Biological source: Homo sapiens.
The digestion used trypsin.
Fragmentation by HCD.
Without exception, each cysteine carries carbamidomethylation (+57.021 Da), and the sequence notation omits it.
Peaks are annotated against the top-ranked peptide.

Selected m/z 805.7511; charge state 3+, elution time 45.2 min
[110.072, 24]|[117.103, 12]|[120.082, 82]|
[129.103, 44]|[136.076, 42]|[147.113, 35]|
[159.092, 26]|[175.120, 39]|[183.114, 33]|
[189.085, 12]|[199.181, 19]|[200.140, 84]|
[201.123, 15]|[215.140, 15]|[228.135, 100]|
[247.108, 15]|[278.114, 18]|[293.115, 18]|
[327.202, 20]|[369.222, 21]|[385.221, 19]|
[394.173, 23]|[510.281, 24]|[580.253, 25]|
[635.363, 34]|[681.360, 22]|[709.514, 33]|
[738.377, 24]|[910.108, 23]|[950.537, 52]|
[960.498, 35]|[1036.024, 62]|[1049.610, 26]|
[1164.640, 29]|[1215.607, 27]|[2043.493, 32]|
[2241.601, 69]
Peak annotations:
147.113  y1 +K
385.221  y3 +TH
635.363  y5 +HI
950.537  y8 +TTL
1049.610  y9 +V
1164.640  y10 +D
228.135  b2 +QV
327.202  b3 +V
129.103  y1-H2O
200.140  a2
183.114  int VT-H2O
201.123  int VT
215.140  int TL
293.115  int YE
110.072  imm H
120.082  imm F
136.076  imm Y
Suggested sequence: QVVQYEIDFQDVTTLHITHK selected as M+1 (0.80)
Neutral mass: 2414.231 Da (M+1 peak)